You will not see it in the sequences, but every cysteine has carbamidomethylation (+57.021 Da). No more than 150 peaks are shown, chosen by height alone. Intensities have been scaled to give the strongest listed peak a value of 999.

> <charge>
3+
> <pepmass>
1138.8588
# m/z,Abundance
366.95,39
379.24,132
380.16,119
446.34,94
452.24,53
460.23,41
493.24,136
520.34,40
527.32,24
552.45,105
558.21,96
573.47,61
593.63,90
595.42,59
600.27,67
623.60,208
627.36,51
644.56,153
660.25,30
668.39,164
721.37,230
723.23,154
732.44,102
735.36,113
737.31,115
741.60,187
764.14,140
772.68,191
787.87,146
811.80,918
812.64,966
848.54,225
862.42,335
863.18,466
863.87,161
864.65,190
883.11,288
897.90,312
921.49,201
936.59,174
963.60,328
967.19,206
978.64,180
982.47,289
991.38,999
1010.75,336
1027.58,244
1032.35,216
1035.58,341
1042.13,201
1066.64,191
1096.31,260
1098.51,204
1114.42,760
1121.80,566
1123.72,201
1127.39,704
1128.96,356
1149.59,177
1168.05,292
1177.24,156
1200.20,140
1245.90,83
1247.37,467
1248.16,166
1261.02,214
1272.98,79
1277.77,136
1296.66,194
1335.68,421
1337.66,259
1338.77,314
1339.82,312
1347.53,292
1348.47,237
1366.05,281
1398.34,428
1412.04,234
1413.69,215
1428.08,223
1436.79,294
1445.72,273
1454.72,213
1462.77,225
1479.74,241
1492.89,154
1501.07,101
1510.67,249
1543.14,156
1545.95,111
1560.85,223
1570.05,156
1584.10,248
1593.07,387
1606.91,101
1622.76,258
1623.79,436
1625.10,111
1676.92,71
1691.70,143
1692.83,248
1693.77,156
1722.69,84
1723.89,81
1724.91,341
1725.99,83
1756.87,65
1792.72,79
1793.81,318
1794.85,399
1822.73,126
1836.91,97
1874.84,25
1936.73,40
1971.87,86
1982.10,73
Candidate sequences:
- ADDSGFQSNNLWVGSLTPETTESDLT(fo)ELFGR, 0.35
- something unlisted, 0.65
Peaks accounted for: [(379.24, "y3"), (446.34, "b5"), (721.37, "b7"), (732.44, "y6-H2O"), (811.80, "y14(2+)"), (862.42, "y15(2+)"), (936.59, "b18-H2O(2+)"), (978.64, "y8"), (991.38, "y18(2+)"), (1149.59, "b11"), (1247.37, "y22(2+)"), (1335.68, "b12"), (1347.53, "y24(2+)"), (1412.04, "y25(2+)"), (1622.76, "y14"), (1691.70, "b16"), (1792.72, "b17"), (1836.91, "y16")]

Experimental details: This sample is of Arabidopsis thaliana origin. Proteolytic enzyme: trypsin. Data were collected on LTQ Orbitrap Velos. Fragment tolerance: 0.5 m/z.